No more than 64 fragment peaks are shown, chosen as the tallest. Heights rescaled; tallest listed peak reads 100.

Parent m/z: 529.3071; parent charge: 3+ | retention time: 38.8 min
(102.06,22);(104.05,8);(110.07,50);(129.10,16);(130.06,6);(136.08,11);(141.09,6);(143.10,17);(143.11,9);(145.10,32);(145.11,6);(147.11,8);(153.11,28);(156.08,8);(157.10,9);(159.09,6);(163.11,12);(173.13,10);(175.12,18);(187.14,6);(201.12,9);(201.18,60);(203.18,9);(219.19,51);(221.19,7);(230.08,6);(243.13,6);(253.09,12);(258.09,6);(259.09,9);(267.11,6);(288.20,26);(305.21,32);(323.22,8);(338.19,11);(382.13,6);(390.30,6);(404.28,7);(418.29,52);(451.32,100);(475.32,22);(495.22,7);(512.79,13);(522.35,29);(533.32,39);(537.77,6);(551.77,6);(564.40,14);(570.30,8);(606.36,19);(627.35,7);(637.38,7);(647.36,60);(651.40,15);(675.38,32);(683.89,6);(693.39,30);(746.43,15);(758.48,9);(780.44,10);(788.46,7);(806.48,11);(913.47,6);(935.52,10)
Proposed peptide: (itraq8)-LGMSLEEAK(itraq8) - confident, 99%
Modifications: an iTRAQ 8-plex tag on the N-terminus and an iTRAQ 8-plex tag on K9 | Chemical formula: C55[13C]14H120N16[15N]2O21S | Calculated mass: 1584.9007 Da | Mass error: -0.7 ppm | Precursor neutral mass: 1584.899 Da
Peak assignments:
(102.06,22) imm E;(104.05,8) imm M;(110.07,50) none;(129.10,16) none;(130.06,6) none;(136.08,11) none;(141.09,6) none;(143.10,17) none;(143.11,9) none;(145.10,32) none;(145.11,6) none;(147.11,8) none;(153.11,28) none;(156.08,8) none;(157.10,9) none;(159.09,6) none;(163.11,12) none;(173.13,10) none;(175.12,18) none;(187.14,6) none;(201.12,9) none;(201.18,60) none;(203.18,9) none;(219.19,51) none;(221.19,7) none;(230.08,6) none;(243.13,6) none;(253.09,12) none;(258.09,6) none;(259.09,9) none;(267.11,6) none;(288.20,26) none;(305.21,32) intact tag;(323.22,8) none;(338.19,11) none;(382.13,6) none;(390.30,6) a1;(404.28,7) none;(418.29,52) b1;(451.32,100) y1;(475.32,22) b2;(495.22,7) none;(512.79,13) none;(522.35,29) y2;(533.32,39) none;(537.77,6) none;(551.77,6) none;(564.40,14) none;(570.30,8) none;(606.36,19) b3;(627.35,7) none;(637.38,7) none;(647.36,60) none;(651.40,15) y3;(675.38,32) b4-H2O;(683.89,6) none;(693.39,30) b4;(746.43,15) none;(758.48,9) none;(780.44,10) y4;(788.46,7) b5-H2O;(806.48,11) b5;(913.47,6) none;(935.52,10) b6

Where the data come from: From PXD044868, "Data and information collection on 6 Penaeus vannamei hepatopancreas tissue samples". Organism(s): Penaeus vannamei. Recorded for this sample: material: hepatopancreas; treatment: white spot syndrome virus infection; time: 12 h post infection. The proteins underwent trypsin digestion. The mass spectrometer was Q Exactive HF.